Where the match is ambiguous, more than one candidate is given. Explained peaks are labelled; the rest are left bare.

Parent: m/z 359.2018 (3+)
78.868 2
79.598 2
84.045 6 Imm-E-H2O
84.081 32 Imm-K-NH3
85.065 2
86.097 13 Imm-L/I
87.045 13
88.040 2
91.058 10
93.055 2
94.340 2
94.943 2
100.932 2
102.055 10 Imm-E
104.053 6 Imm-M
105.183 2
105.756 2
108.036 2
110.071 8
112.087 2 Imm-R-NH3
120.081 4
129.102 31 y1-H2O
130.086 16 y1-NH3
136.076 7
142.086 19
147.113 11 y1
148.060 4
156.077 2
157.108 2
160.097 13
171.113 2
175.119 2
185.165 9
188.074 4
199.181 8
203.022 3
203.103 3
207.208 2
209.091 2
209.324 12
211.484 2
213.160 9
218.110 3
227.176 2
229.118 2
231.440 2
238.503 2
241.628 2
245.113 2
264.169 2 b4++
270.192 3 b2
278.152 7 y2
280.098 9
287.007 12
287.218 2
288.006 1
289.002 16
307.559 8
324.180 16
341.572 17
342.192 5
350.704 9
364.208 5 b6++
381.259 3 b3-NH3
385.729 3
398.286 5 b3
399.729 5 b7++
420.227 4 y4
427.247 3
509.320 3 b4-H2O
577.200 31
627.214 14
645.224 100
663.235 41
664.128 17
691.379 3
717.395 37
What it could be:
  RLKEEAAMK [fairly confident]
Modified residues: none | Molecular formula: C45H82N14O14S | Matched intensity: 24% | Bonds covered: 7 of 8 | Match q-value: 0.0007 | Species: Homo sapiens | Precursor neutral mass: 1074.584 Da | Order not fixed by the main ion series: R1-L2

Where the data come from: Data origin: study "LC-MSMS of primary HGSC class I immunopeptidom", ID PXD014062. Source species: Homo sapiens. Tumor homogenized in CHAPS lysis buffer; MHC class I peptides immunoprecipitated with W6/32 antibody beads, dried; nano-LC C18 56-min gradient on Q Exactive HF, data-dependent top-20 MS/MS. Sample details: material: ovarian tumor tissue; clinical group: high-grade serous ovarian carcinoma; extract: MHC class I immunoprecipitated peptides (W6/32). The peptides were measured without protease digestion. Which instrument? Q Exactive HF.